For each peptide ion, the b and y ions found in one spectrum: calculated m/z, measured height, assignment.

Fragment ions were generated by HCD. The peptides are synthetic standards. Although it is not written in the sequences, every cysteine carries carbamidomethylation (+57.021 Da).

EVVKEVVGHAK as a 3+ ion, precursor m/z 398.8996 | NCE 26
147.113(52) y1
178.108(40) y3++
206.619(78) y4++
218.150(111) y2
229.118(64) b2
256.153(197) y5++
305.687(39) y6++
328.187(10) b3
355.209(85) y3
370.208(14) y7++
412.230(999) y4
434.256(297) y8++
456.282(58) b4
483.790(352) y9++
489.274(11) b9++
511.299(631) y5
524.793(72) b10++
533.324(60) y10++
585.324(48) b5
610.367(83) y6
684.393(75) b6
739.410(134) y7
867.505(13) y8

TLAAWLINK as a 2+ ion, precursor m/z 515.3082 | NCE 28
147.113(29) y1
215.139(457) b2
261.156(115) y2
286.176(145) b3
337.205(17) y5++
357.213(43) b4
372.724(5) y6++
374.240(106) y3
408.242(4) y7++
464.784(10) y8++
487.324(97) y4
543.293(11) b5
656.377(17) b6
673.403(188) y5
744.440(257) y6
815.477(999) y7
928.561(27) y8

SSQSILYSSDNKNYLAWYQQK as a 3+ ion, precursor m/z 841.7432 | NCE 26
147.113(107) y1
175.071(79) b2
275.171(70) y2
303.130(77) b3
390.162(224) b4
403.230(101) y3
503.246(113) b5
566.293(323) y4
616.330(77) b6
728.373(100) y11++
752.373(385) y5
823.410(700) y6
829.402(212) y13++
872.918(485) y14++
936.494(225) y7
954.450(728) y15++
1010.992(999) y16++
1067.534(354) y17++
1099.557(67) y8
1111.050(446) y18++
1175.079(59) y19++
1213.600(140) y9

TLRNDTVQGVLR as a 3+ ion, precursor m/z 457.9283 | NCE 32
175.119(290) y1
186.124(28) b3++
194.139(13) y3++
215.139(54) b2
286.679(25) y5++
288.203(104) y2
300.659(59) b5++
351.182(81) b6++
371.240(26) b3
387.271(50) y3
400.717(24) b7++
444.293(696) y4
485.283(35) b4
493.257(17) b9++
572.352(999) y5
579.323(70) y10++
600.310(246) b5
635.865(35) y11++
671.420(81) y6
701.358(631) b6
800.426(178) b7

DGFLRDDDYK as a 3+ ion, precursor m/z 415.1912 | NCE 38
147.113(999) y1
173.056(136) b2
310.176(982) y2
320.124(16) b3
406.183(48) y6++
425.203(63) y3
462.725(142) y7++
540.230(49) y4
589.309(30) b5
655.257(25) y5
704.336(131) b6
819.363(447) b7

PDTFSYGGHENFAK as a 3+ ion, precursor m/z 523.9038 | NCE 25
147.113(373) y1
213.087(562) b2
218.150(96) y2
240.134(50) y4++
314.135(229) b3
373.185(144) y6++
430.206(141) y8++
479.261(97) y4
481.704(77) b9++
511.738(192) y9++
546.225(82) b10++
555.254(341) y10++
603.247(87) b11++
608.304(199) y5
628.788(358) y11++
676.781(128) b12++
679.312(999) y12++
736.826(975) y13++
802.384(90) y7
859.406(209) y8
1109.501(115) y10

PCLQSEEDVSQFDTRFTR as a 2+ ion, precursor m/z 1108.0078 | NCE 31
175.119(223) y1
258.091(176) b2
371.175(113) b3
499.233(156) b4
628.823(142) y10++
680.384(999) y5
715.308(40) b6
750.857(52) y12++
844.351(117) b7
959.378(446) b8
979.466(49) y16++
1058.446(54) b9
1059.481(63) y17++
1256.638(330) y10
1535.632(235) b13

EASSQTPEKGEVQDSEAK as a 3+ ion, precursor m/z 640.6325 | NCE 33
147.113(157) y1
201.087(136) b2
218.150(369) y2
288.119(34) b3
347.193(44) y3
375.151(7) b4
388.693(28) y7++
434.225(278) y4
481.725(8) y9++
503.210(8) b5
545.772(278) y10++
549.251(239) y5
610.294(83) y11++
658.820(999) y12++
677.310(305) y6
709.344(510) y13++
773.373(49) y14++
776.378(237) y7
787.352(8) b15++
816.889(154) y15++
860.405(361) y16++
895.924(47) y17++
905.421(88) y8
962.443(468) y9
1015.469(9) b10
1090.537(160) y10
1144.512(14) b11
1219.580(64) y11
1316.633(204) y12
1417.681(15) y13
1573.698(11) b15

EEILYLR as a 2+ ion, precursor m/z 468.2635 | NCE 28
175.119(122) y1
259.092(233) b2
282.679(56) y4++
288.203(298) y2
339.221(52) y5++
372.177(37) b3
451.266(999) y3
485.261(4) b4
564.350(904) y4
677.434(482) y5
806.477(33) y6